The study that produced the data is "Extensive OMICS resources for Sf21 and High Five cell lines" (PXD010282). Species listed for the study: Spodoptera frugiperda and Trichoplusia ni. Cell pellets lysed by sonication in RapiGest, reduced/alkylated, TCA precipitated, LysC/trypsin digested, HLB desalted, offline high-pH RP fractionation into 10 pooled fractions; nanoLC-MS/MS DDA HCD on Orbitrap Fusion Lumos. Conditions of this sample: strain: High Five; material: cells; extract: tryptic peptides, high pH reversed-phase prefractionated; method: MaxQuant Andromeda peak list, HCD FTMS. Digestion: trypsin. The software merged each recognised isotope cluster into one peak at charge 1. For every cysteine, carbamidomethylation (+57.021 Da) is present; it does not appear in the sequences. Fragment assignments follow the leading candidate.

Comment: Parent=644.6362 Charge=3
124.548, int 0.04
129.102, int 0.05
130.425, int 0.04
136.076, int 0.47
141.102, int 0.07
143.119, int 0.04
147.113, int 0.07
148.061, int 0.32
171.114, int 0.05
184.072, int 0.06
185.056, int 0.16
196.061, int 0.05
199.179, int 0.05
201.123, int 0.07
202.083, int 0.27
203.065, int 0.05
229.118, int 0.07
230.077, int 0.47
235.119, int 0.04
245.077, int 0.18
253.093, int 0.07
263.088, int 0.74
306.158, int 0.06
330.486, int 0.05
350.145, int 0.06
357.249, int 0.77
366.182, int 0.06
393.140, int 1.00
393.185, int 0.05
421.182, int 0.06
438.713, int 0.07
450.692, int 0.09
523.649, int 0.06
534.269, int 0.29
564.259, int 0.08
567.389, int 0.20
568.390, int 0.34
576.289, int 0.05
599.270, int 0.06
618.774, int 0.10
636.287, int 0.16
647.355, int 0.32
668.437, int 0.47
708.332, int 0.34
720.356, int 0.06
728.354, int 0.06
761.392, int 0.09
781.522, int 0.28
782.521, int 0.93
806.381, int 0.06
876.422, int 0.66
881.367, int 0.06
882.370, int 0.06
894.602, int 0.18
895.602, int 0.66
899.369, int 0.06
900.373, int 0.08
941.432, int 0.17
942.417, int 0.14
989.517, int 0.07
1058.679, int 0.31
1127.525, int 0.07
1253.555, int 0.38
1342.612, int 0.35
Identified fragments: 263.09: y2; 1253.56: b12-H2O; 1342.61: b13; 647.36: b6; 148.06: y1; 534.27: b5; 245.08: y2-H2O; 636.29: b12 2+; 450.69: b8 2+; 761.39: b7; 564.26: b10 2+; 900.37: b8; 1127.53: b10; 141.10: a2; 599.27: b11-NH3 2+; 728.35: b14 2+; 882.37: b8-H2O; 350.15: int PHD; 421.18: b4; 306.16: b3
Best candidate: APHDLINDINSGALTIDE + an aluminium ion in place of three protons (+23.958 Da) (site open) [90%]
From protein: Large ribosomal subunit protein uL11 (LOC113505482, A0A7E5WT84)
Protein positions: 147-164